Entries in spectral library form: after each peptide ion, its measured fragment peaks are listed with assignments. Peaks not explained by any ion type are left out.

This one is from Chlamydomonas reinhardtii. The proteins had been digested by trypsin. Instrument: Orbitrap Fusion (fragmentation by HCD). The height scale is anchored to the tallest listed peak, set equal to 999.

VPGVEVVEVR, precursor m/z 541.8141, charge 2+
127.087: 16 "internal PG-28"
155.082: 127 "internal PG"
169.133: 71 "a2"
175.119: 43 "y1"
197.128: 43 "b2"
226.155: 20 "a3"
254.150: 145 "b3"
274.187: 178 "y2"
325.223: 57 "a4"
353.218: 33 "b4"
383.193: 70 "internal PGVE"
403.230: 40 "y3"
454.266: 20 "a5"
482.260: 66 "b5"
485.272: 16 "y4-17"
492.279: 999 "y9^2"
502.299: 118 "y4"
532.809: 13 "parent-18^2"
581.329: 35 "b6"
601.366: 170 "y5"
680.398: 18 "b7"
712.398: 27 "y6-18"
730.409: 356 "y6"
809.439: 25 "b8"
829.478: 122 "y7"
886.499: 459 "y8"
983.551: 115 "y9"
Assignment confidence: very high

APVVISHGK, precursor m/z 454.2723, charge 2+
110.071: 59 "immonium H"
141.102: 355 "a2"
147.113: 96 "y1"
169.097: 270 "b2"
169.133: 389 "internal PV-28"
195.088: 63 "internal HG"
197.128: 283 "internal PV"
204.134: 119 "y2"
225.098: 110 "internal SH"
268.165: 244 "b3"
296.196: 91 "internal PVV"
339.239: 102 "a4"
341.193: 255 "y3"
367.233: 119 "b4"
418.752: 874 "y8^2"
428.225: 308 "y4"
437.250: 85 "internal VISH"
523.300: 67 "y5-18"
541.309: 544 "y5"
622.368: 73 "y6-18"
640.377: 999 "y6"
739.447: 531 "y7"
836.498: 108 "y8"
Assignment confidence: very high

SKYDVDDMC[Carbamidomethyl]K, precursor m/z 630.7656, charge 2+
129.102: 999 "y1-18"
136.076: 97 "immonium Y"
147.113: 117 "y1"
198.123: 127 "b2-18"
199.107: 69 "b2-17"
216.134: 409 "b2"
307.143: 379 "y2"
361.187: 95 "b3-18"
379.197: 110 "b3"
438.184: 228 "y3"
494.224: 97 "b4"
553.210: 121 "y4"
668.238: 162 "y5"
767.305: 166 "y6"
882.333: 290 "y7"
1045.396: 673 "y8"
Assignment confidence: very high